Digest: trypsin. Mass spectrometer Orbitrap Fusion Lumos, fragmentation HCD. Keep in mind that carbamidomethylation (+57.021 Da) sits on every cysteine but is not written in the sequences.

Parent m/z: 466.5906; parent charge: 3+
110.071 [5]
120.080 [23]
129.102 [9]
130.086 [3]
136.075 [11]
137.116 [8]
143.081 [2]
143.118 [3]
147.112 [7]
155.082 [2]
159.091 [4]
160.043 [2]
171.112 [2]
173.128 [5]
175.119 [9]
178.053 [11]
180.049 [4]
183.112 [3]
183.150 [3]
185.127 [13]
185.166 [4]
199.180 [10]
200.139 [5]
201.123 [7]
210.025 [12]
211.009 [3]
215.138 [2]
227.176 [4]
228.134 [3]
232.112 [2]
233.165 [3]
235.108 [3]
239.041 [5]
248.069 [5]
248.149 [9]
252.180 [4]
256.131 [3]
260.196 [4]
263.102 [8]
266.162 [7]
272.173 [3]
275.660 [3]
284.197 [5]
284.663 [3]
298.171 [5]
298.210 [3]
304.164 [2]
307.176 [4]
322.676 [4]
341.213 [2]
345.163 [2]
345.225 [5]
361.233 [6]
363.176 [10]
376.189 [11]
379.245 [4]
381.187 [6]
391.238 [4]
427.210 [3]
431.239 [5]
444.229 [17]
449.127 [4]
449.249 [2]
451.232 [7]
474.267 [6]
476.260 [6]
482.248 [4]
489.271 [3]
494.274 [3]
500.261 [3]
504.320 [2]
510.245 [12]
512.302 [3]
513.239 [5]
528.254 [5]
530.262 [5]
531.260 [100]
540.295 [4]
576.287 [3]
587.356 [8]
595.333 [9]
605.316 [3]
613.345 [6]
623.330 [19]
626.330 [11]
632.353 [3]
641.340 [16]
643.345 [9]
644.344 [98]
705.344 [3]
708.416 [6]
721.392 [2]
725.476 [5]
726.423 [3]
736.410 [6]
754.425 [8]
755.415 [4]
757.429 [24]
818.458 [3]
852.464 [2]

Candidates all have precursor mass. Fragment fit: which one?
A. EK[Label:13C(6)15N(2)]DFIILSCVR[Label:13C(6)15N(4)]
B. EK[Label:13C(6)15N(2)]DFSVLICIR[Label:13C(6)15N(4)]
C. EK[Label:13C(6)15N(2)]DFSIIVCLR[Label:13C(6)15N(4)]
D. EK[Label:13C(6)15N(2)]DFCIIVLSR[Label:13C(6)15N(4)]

A; EK[Label:13C(6)15N(2)]DFIILSCVR[Label:13C(6)15N(4)]. Series b and y, matched ions: 12 for A, 5 for B, 5 for C and 4 for D.

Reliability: secure, 99%
What each peak is: y(4) at 531.26 | y(5) at 644.34 | y(6) at 757.43 | Imm-F at 120.08 | b(5)-H2O at 623.33 | y(3) at 444.23 | b(5) at 641.34 | y(1) at 185.13 | b(4)-H2O at 510.25 | internal-DFI at 376.19 | y(5)-H2O at 626.33 | internal-II-CO at 199.18 | b(3)-H2O at 363.18 | b(2)-H2O at 248.15 | internal-DF at 263.10 | b(6) at 754.43 | internal-LS at 201.12 | b(2) at 266.16 | b(6)-H2O at 736.41 | a(5) at 613.35 | b(3) at 381.19 | internal-LS-CO at 173.13 | b(4) at 528.25 | y(2) at 284.20 | internal-SC at 248.07 | internal-II at 227.18 | y(5)++ at 322.68 | a(4) at 500.26 | internal-DFII at 489.27 | internal-LS-H2O at 183.11 | internal-DF-CO at 235.11 | internal-K[Label:13C(6)15N(2)]DFI at 512.30